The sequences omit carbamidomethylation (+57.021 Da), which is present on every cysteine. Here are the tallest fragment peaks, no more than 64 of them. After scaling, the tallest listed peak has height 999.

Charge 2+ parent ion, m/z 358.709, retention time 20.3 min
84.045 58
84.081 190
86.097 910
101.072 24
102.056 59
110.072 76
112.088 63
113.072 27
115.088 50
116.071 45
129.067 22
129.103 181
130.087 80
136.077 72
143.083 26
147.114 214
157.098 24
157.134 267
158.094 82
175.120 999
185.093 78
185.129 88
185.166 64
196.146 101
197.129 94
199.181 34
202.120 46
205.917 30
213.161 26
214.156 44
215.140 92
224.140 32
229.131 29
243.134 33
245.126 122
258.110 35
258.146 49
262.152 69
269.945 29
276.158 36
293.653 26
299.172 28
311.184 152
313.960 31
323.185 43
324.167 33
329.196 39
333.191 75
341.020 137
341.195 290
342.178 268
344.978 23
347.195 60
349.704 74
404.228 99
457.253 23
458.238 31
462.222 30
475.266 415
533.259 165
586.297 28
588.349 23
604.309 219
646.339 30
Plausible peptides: {"QLAAASR": 0.99}
Mods: none | Formula: C29H53N11O10 | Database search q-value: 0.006 | Taxon: Bombyx mori | Precursor neutral mass: 715.403 Da
Peak labels: {"175.120": "y1", "262.152": "y2", "333.191": "y3", "404.228": "y4", "475.266": "y5", "588.349": "y6", "158.094": "y1-NH3", "245.126": "y2-NH3", "457.253": "y5-H2O", "458.238": "y5-NH3", "229.131": "y5-H2O^2", "224.140": "b2-H2O", "101.072": "a1", "214.156": "a2", "349.704": "precursor-H2O^2", "115.088": "internal-AA-CO", "143.083": "internal-AA", "157.134": "internal-LA-CO", "185.129": "internal-LA", "84.045": "imm(Q-NH3)", "86.097": "imm(L/I)", "112.088": "imm(R-NH3)"}

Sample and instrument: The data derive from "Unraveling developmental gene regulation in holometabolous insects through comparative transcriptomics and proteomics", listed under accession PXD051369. The sample derives from Bombyx mori. Experimental condition: material: whole animal; time: egg, freshly laid (white); stage: egg. The proteins were cleaved with trypsin. The instrument was Orbitrap Exploris 480, and the fragmentation method was HCD.